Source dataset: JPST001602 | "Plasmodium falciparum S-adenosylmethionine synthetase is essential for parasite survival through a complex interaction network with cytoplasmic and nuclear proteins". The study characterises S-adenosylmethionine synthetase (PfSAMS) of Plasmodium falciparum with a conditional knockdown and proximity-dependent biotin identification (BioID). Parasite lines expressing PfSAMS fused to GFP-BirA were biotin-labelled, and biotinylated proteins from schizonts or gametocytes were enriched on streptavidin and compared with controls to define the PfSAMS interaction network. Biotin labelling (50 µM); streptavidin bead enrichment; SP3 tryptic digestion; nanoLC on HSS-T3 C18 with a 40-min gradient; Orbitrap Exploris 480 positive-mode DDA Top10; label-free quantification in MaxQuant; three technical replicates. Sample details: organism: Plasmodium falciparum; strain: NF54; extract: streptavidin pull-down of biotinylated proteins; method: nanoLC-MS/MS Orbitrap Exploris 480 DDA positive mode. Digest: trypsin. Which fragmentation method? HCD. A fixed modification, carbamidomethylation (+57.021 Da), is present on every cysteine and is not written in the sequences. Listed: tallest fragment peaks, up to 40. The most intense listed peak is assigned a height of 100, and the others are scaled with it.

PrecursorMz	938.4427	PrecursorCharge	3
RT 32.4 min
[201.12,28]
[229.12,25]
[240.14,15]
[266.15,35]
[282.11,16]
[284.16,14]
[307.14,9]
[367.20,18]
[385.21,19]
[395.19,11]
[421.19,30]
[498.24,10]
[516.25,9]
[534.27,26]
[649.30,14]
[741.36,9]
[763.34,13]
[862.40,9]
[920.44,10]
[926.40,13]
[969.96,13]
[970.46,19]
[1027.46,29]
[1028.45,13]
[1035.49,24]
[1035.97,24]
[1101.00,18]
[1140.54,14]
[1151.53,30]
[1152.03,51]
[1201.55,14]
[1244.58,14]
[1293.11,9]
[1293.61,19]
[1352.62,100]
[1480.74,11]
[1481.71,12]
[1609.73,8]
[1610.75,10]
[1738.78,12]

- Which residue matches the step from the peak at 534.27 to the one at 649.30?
  That is a gap of 115.03, so it matches aspartate (D) (residue mass 115.03).

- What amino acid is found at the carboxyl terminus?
  Lysine [K].

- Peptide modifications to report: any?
  No modifications to list.

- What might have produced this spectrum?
  IDPSVTMMTVEEKPDITYNDIGGCK (secure, 99%)

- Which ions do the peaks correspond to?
  201.12,a2
229.12,b2
266.15,PSV-H2O internal
284.16,PSV internal
307.14,y2
385.21,PSVT internal
395.19,b4-H2O
421.19,y4
516.25,PSVTM internal
534.27,y5
649.30,y6
763.34,y7
862.40,y23^3
926.40,y8
969.96,y17^2
970.46,y17^2 13C
1027.46,y9
1035.49,y18^2
1101.00,y19^2
1140.54,y10
1151.53,y20^2
1152.03,y20^2 13C
1244.58,y22^2
1293.11,y23^2
1293.61,y23^2 13C
1352.62,y12
1738.78,y15